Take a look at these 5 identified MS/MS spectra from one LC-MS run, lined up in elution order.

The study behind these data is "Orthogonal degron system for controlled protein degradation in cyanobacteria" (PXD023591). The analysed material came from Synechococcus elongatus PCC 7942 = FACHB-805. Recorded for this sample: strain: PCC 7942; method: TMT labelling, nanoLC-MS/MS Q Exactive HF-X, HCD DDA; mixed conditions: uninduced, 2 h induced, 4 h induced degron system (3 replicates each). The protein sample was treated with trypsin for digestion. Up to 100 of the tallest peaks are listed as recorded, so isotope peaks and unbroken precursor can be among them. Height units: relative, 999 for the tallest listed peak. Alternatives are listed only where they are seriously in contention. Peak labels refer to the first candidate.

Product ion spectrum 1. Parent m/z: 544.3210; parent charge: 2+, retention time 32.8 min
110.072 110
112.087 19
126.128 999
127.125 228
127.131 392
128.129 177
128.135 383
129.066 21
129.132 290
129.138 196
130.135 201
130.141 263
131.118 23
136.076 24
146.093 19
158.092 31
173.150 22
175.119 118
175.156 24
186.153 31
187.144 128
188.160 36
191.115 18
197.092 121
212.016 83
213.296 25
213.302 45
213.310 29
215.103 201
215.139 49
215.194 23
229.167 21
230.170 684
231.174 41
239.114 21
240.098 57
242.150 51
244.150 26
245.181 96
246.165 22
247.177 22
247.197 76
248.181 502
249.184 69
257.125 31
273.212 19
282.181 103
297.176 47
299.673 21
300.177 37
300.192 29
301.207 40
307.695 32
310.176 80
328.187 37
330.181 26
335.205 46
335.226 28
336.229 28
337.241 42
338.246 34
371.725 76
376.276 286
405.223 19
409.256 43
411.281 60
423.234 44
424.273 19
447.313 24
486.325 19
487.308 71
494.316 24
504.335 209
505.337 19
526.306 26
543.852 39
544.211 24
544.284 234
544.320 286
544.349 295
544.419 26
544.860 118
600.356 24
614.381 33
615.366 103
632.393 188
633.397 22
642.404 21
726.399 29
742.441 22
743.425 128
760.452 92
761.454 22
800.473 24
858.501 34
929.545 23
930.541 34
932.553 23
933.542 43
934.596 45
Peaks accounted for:
y1 376.28
y2 504.34
y3 632.39
y4 760.45
b2 215.10
b3 328.19
y2-H2O 486.33
y2-NH3 487.31
y3-H2O 614.38
y3-NH3 615.37
y4-H2O 742.44
y4-NH3 743.43
b2-H2O 197.09
b3-H2O 310.18
a3 300.19
precursor²⁺ 544.32
tag ion 230.17
tag reporter 126.13
tag reporter 127.13
tag reporter 127.13
tag reporter 128.13
tag reporter 128.14
tag reporter 129.13
tag reporter 129.14
tag reporter 130.14
tag reporter 130.14
tag ion M+1 231.17
y2 M+1 505.34
y3 M+1 633.40
y4 M+1 761.45
ID: (ac)-ATLQQQK(tmt) [99%]
Molecular formula: C44[13C]4H83N12[15N]O15; Backbone bonds with an ion: 5 of 6

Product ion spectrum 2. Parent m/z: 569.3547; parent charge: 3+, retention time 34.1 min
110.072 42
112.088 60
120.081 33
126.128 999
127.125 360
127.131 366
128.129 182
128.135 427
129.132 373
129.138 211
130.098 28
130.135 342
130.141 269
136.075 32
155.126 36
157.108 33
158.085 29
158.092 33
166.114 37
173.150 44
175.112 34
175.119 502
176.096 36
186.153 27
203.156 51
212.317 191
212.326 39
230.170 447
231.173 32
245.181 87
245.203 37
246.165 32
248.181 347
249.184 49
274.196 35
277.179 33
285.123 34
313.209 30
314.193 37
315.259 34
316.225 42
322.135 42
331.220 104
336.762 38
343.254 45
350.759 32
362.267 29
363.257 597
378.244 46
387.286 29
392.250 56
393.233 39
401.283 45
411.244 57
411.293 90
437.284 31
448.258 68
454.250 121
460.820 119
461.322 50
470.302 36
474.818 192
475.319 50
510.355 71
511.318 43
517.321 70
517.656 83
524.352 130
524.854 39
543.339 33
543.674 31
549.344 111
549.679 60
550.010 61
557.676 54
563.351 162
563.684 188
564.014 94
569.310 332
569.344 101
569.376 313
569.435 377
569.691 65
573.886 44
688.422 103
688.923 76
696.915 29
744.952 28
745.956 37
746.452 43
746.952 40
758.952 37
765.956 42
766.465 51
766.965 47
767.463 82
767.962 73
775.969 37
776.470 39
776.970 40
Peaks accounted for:
y1 175.12
y2 331.22
y2²⁺ 166.11
b1 343.25
b2²⁺ 350.76
b3²⁺ 401.28
b4²⁺ 474.82
b5²⁺ 524.35
b6²⁺ 573.89
b9²⁺ 688.42
b10²⁺ 766.47
y1-H2O 157.11
y1-NH3 158.09
y2-H2O 313.21
y2-NH3 314.19
a1 315.26
precursor-H2O³⁺ 563.35
precursor-NH3³⁺ 563.68
imm R-NH3 112.09
imm F 120.08
tag ion 230.17
tag reporter 126.13
tag reporter 127.13
tag reporter 127.13
tag reporter 128.13
tag reporter 128.14
tag reporter 129.13
tag reporter 129.14
tag reporter 130.14
tag reporter 130.14
tag ion M+1 231.17
b4²⁺ M+1 475.32
b5²⁺ M+1 524.85
precursor-NH3³⁺ M+1 564.01
b9²⁺ M+1 688.92
b10²⁺ M+1 766.97
b10²⁺ M+2 767.46
b10²⁺ M+3 767.96
ID: (tmt)-IK(tmt)TFVVGGDRR [99%]
Molecular formula: C71[13C]8H134N20[15N]2O19; Backbone bonds with an ion: 8 of 10

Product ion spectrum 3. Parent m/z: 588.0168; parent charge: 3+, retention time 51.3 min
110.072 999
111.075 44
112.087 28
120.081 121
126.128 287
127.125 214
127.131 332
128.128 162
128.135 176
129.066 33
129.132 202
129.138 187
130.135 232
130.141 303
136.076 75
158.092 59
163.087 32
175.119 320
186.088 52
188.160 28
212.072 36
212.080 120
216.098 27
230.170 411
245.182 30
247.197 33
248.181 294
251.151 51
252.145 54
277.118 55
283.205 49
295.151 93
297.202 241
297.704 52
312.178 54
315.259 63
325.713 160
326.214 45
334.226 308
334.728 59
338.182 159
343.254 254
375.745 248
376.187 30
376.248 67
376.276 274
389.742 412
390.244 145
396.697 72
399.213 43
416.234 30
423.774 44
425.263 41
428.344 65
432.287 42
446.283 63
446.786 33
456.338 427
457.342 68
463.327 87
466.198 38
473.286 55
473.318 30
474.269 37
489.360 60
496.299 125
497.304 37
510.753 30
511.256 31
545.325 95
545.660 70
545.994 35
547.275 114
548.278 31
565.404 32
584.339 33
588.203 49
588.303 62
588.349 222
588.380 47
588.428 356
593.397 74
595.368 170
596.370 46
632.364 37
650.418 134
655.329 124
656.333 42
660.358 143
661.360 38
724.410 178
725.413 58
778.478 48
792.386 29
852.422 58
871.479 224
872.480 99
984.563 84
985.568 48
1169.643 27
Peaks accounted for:
y1 175.12
y2 312.18
y3 425.26
y4 496.30
y5 595.37
y6 724.41
y7 871.48
y8 984.56
y10 1169.64
b1 343.25
b2 456.34
b3 593.40
b3²⁺ 297.20
b4 650.42
b4²⁺ 325.71
b5 778.48
b5²⁺ 389.74
b6²⁺ 446.28
b8²⁺ 584.34
y1-NH3 158.09
y2-NH3 295.15
a1 315.26
a2 428.34
a3 565.40
internal-GQ 186.09
internal-IH 251.15
internal-FE 277.12
internal-FEV 376.19
imm H 110.07
imm R-NH3 112.09
imm F 120.08
tag ion 230.17
tag reporter 126.13
tag reporter 127.13
tag reporter 127.13
tag reporter 128.13
tag reporter 128.14
tag reporter 129.13
tag reporter 129.14
tag reporter 130.14
tag reporter 130.14
imm H M+1 111.08
b3²⁺ M+1 297.70
b4²⁺ M+1 326.21
b5²⁺ M+1 390.24
b6²⁺ M+1 446.79
b2 M+1 457.34
y4 M+1 497.30
y5 M+1 596.37
y6 M+1 725.41
y7 M+1 872.48
y8 M+1 985.57
ID: (tmt)-LIHGQLFEVAIHR [99%]
Molecular formula: C79[13C]4H133N22[15N]O19; Backbone bonds with an ion: 12 of 12

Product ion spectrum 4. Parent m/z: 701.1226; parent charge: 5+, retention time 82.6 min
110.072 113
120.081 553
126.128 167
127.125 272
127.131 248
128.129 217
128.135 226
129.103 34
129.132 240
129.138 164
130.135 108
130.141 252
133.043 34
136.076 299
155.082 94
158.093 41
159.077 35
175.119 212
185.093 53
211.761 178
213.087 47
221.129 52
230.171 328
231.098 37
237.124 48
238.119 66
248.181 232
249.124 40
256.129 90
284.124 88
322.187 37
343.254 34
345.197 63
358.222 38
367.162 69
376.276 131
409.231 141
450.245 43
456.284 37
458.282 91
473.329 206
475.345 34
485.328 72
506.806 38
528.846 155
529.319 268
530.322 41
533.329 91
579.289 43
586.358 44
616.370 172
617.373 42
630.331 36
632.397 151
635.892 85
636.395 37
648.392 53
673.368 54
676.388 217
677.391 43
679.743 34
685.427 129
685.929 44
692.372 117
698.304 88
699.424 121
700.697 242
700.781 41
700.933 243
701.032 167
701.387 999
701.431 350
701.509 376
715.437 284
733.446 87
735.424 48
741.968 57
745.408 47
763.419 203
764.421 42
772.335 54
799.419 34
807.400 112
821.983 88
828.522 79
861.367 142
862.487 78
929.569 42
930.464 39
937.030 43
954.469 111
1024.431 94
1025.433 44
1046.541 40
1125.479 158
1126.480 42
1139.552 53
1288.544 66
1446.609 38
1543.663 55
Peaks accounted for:
y1 175.12
y3 409.23
y5 698.30
y6 861.37
y7 1024.43
y8 1125.48
y9 1288.54
y11 1446.61
y12 1543.66
y12²⁺ 772.34
b1 345.20
b2 458.28
b3 529.32
b4 676.39
b5 763.42
b8 1046.54
y1-NH3 158.09
b5-H2O 745.41
a4 648.39
a5 735.42
internal-PGT-H2O 238.12
internal-PGT 256.13
internal-PGE 284.12
imm H 110.07
imm F 120.08
imm C(cam) 133.04
imm Y 136.08
tag ion 230.17
tag reporter 126.13
tag reporter 127.13
tag reporter 127.13
tag reporter 128.13
tag reporter 128.14
tag reporter 129.13
tag reporter 129.14
tag reporter 130.14
tag reporter 130.14
b3 M+1 530.32
b4 M+1 677.39
b5 M+1 764.42
y7 M+1 1025.43
y8 M+1 1126.48
ID: (tmt)-DLAFSPGETFEATFSEPGTYTYYC(cam)EPHR [99%]
Molecular formula: C156[13C]4H222N35[15N]O51S; Backbone bonds with an ion: 15 of 27
Looks chimeric with: (tmt)-FVGVTETGQFDLEQFR, 3+, precursor 701.36. Ions: y2 322.19, y3 450.25, b3 533.33, y4 579.29, b4 632.40, y5 692.37, b5 733.45, y6 807.40, b6 862.49, y7 954.47, y9 1139.55

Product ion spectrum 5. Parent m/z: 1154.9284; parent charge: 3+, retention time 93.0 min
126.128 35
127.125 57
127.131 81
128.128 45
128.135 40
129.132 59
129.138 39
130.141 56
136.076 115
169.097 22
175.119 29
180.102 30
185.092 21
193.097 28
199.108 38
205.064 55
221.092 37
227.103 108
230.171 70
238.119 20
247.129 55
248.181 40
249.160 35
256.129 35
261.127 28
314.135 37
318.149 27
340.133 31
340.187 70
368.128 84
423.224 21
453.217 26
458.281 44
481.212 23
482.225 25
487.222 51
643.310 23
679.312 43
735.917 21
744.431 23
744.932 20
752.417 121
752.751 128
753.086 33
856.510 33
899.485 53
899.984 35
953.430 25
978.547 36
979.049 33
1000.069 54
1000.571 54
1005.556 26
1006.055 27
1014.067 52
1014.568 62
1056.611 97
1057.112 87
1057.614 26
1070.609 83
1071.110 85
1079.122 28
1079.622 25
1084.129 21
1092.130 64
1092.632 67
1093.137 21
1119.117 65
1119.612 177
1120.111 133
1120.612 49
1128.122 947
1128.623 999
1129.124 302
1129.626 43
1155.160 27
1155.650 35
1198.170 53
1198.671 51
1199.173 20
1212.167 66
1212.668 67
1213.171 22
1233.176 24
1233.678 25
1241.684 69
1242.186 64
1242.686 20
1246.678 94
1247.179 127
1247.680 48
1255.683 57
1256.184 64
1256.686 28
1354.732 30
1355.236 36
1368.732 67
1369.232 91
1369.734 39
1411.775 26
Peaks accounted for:
y2 247.13
y8 953.43
b2 458.28
b5 856.51
b11²⁺ 744.43
b16²⁺ 978.55
b17²⁺ 1014.07
b18²⁺ 1070.61
b19²⁺ 1128.12
b21²⁺ 1212.17
b22²⁺ 1255.68
b24²⁺ 1368.73
b11-NH3²⁺ 735.92
b17-NH3²⁺ 1005.56
b19-H2O²⁺ 1119.12
b19-NH3²⁺ 1119.61
b22-H2O²⁺ 1246.68
internal-PA 169.10
internal-SP 185.09
internal-GY-CO 193.10
internal-PE-CO 199.11
internal-M(ox)G 205.06
internal-GY 221.09
internal-PE 227.10
internal-PAS-H2O 238.12
internal-PAS 256.13
internal-LM(ox) 261.13
internal-SPE 314.14
internal-LM(ox)G 318.15
internal-PEL 340.19
internal-M(ox)GY 368.13
internal-LM(ox)GY 481.21
internal-PASPE 482.23
internal-PELM(ox) 487.22
imm Y 136.08
tag ion 230.17
tag reporter 126.13
tag reporter 127.13
tag reporter 127.13
tag reporter 128.13
tag reporter 128.14
tag reporter 129.13
tag reporter 129.14
tag reporter 130.14
b11²⁺ M+1 744.93
b16²⁺ M+1 979.05
b17-NH3²⁺ M+1 1006.06
b17²⁺ M+1 1014.57
b18²⁺ M+1 1071.11
b19-NH3²⁺ M+1 1120.11
b19-NH3²⁺ M+2 1120.61
b19²⁺ M+1 1128.62
b19²⁺ M+2 1129.12
b19²⁺ M+3 1129.63
b21²⁺ M+1 1212.67
b21²⁺ M+2 1213.17
b22-H2O²⁺ M+1 1247.18
b22-H2O²⁺ M+2 1247.68
b22²⁺ M+1 1256.18
b22²⁺ M+2 1256.69
b24²⁺ M+1 1369.23
b24²⁺ M+2 1369.73
ID: (tmt)-IDRIESAFGLRPVASNAIDPASPELM(ox)GYLD [90%]
Molecular formula: C150[13C]4H245N38[15N]O49S; Backbone bonds with an ion: 11 of 29